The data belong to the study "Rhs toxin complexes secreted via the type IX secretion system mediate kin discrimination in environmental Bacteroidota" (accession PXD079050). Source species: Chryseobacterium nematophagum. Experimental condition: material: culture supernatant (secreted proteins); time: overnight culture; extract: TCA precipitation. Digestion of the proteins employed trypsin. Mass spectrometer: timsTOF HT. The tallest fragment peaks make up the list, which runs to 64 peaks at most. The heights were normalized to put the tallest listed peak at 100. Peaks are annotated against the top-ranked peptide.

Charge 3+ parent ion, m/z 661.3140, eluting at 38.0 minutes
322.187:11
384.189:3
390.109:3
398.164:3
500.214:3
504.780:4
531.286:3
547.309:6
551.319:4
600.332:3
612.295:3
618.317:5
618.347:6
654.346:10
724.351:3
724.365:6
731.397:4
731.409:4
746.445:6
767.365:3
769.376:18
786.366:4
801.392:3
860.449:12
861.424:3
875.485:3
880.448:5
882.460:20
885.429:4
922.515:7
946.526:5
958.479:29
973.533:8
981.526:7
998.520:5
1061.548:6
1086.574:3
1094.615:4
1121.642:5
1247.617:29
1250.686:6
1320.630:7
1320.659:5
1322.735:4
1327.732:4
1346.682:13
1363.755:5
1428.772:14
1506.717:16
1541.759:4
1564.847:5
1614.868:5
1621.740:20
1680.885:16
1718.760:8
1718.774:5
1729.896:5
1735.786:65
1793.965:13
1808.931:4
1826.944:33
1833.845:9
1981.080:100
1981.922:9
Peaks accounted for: 390.109 (internal NDC[Carbamidomethyl]) | 547.309 (y5) | 600.332 (y6-H2O) | 618.347 (y6) | 746.445 (y7) | 875.485 (y8) | 946.526 (y9) | 1061.548 (y10) | 1247.617 (y12) | 1346.682 (y13) | 1506.717 (y14) | 1621.740 (y15) | 1718.760 (y16-NH3) | 1735.786 (y16) | 1981.922 (parent)
Ranked matches:
  FVNDC[Carbamidomethyl]VGEDAEKAASELK 99%
Mods: carbamidomethylation on C5
Chemical formula: C83H132N22O32S
Error: +5.2 ppm
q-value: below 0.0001
Residues the ladder does not order: F1-V2, G7-E8, A14-K18
Probable second peptide in the scan: HGDSLKEIKIEISELNR/3 at m/z 661.03, with 531.286 (y4) | 731.409 (y6) | 767.365 (b7) | 860.449 (y7) | 973.533 (y8) | 1121.642 (b10) | 1363.755 (b12)